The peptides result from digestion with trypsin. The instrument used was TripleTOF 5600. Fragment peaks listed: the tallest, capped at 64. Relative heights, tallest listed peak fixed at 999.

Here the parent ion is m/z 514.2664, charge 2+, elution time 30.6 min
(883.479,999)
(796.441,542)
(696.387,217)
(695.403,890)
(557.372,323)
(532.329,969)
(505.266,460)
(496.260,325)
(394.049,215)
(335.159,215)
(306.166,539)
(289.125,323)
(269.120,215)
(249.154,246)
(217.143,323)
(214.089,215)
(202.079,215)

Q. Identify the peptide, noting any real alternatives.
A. GSSTYLLMR (confidence 99%)

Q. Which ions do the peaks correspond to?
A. 532.329 = y4, 695.403 = y5, 796.441 = y6, 883.479 = y7, 505.266 = parent-H2O^2

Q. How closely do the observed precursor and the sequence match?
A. Using the theoretical m/z of 514.2657, one obtains an error of +1.4 ppm.

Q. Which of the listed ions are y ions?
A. y4, y5, y6 and y7.

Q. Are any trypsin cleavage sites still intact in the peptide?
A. No missed cleavages.